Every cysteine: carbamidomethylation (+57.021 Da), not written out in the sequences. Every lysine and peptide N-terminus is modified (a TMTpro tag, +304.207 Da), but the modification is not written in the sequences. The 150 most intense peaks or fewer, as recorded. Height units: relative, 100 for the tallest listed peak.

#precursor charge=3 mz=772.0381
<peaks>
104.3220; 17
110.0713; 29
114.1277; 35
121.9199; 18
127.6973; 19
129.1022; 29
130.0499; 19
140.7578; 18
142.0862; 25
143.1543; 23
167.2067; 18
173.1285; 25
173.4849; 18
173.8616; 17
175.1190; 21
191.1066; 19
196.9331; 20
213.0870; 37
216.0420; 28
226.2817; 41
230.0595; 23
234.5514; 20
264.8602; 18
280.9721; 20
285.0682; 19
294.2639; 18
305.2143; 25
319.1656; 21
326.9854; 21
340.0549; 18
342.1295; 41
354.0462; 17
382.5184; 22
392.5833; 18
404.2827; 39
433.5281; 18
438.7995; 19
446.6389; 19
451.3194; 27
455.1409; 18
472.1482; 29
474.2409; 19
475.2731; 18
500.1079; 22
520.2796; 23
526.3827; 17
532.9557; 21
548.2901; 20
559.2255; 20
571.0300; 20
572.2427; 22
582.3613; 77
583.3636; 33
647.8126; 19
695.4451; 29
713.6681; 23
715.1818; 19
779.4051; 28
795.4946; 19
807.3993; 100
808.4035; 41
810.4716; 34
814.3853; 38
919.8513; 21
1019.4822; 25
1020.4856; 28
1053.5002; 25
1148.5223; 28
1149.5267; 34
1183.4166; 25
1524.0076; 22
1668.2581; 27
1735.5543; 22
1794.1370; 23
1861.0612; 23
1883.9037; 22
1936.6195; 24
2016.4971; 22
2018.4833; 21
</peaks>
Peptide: VENCPDELY(+79.97)DIMK
How sure: high
Molecular formula: C85[13C]14H159N18[15N]4O34PS2
Monoisotopic mass: 2313.0919 Da
Precursor error: +0.2 ppm
Share of listed intensity explained: 34%
From protein: Tyrosine-protein kinase Lyn (LYN, P07948)
Position in protein: 465-477
Organism: Homo sapiens
Order not fixed by the main ion series: E2-C4, P5-D6
Peak identities:
451.32 y1
582.36 y2
695.45 y3
810.47 y4
1053.50 y5
404.28 b1
807.40 b4
1019.48 b6
1148.52 b7
779.41 a4
342.13 PDE internal
472.15 LY(+79.97)D internal
216.04 immonium Y(ph)
305.21 whole tag
583.36 y2 isotope
808.40 b4 isotope
1020.49 b6 isotope
1149.53 b7 isotope

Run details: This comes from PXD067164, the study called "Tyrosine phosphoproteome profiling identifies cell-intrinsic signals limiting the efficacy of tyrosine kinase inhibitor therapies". The sample comes from Homo sapiens. Recorded for this sample: material: cultured cancer cells; medium: RPMI-1640 with 10% FBS; extract: phosphotyrosine peptide immunoprecipitation then Fe-NTA enrichment. The proteins were cleaved with trypsin. MS instrument: Orbitrap Exploris 480 | fragmentation: HCD.